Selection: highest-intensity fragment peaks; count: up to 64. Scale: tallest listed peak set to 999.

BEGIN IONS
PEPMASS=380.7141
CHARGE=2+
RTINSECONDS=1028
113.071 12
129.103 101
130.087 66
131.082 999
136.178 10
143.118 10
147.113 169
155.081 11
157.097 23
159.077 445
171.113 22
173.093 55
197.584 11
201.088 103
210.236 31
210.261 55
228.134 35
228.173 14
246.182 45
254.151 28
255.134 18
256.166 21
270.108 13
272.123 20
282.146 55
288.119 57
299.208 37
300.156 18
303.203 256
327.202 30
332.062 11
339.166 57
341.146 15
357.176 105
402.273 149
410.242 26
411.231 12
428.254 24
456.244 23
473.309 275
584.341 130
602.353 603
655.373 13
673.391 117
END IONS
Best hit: SAEAVGVK
Match confidence: firm, 99%
Mass error: +1.3 ppm | Backbone bonds with an ion: 7 of 7 | Source protein: Replication protein A 70 kDa DNA-binding subunit (RPA1, P27694) | Taxon: Homo sapiens | Stretches of unproven order: none
Interpreted peaks: 147.11 [y1] | 246.18 [y2] | 303.20 [y3] | 402.27 [y4] | 473.31 [y5] | 602.35 [y6] | 673.39 [y7] | 159.08 [b2] | 288.12 [b3] | 129.10 [y1-H2O] | 130.09 [y1-NH3] | 228.17 [y2-H2O] | 584.34 [y6-H2O] | 655.37 [y7-H2O] | 270.11 [b3-H2O] | 341.15 [b4-H2O] | 131.08 [a2] | 143.12 [internal AV-CO] | 157.10 [internal VG] | 171.11 [internal AV] | 173.09 [internal AE-CO] | 201.09 [internal AE] | 228.13 [internal AVG] | 256.17 [internal VGV] | 272.12 [internal AEA] | 282.15 [internal EAV-H2O] | 300.16 [internal EAV] | 327.20 [internal AVGV] | 357.18 [internal EAVG]

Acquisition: This one is from Homo sapiens. The protease used was trypsin. The measurements used LTQ Orbitrap as the mass spectrometer and HCD for fragmentation.